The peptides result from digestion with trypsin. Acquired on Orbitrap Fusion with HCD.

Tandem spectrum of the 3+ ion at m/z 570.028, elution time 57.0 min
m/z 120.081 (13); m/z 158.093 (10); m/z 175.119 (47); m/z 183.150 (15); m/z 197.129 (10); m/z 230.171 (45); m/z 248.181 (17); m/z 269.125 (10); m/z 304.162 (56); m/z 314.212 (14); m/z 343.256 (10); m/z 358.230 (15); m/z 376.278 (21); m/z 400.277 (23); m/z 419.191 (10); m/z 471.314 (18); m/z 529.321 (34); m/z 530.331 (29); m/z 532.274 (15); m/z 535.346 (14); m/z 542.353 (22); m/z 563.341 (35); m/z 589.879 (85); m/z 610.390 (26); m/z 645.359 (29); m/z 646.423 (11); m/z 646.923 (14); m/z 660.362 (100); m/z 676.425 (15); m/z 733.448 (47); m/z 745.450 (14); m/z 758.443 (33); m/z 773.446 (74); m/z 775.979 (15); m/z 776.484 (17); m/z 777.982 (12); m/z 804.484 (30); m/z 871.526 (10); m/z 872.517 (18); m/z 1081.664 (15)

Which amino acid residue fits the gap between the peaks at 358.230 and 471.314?
With a residue mass of 113.084, leucine or isoleucine (L/I) matches the gap of 113.084.

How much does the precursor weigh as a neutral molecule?
The m/z less the proton mass (1.00728), all multiplied by 3, is 1707.062 Da.

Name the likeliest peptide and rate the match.
[+229.1629]-QLRPILLDLLER (99%)

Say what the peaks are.
* 589.879 = b8(2+)
* 304.162 = y2
* 175.119 = y1
* 230.171 = intact tag
* 758.443 = y6
* 530.331 = y4
* 645.359 = y5
* 610.390 = b3-NH3
* 471.314 = b2
* 1081.664 = y9
* 358.230 = b1
* 646.923 = b9(2+) iso1
* 314.212 = b3(2+)
* 646.423 = b9(2+)
* 871.526 = y7
* 158.093 = y1-NH3

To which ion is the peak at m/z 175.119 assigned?
At m/z 175.119: y1, corresponding to the last residue (R), charge 1+.

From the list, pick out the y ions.
y1, y2, y4, y5, y6, y7 and y9.

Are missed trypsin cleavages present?
No.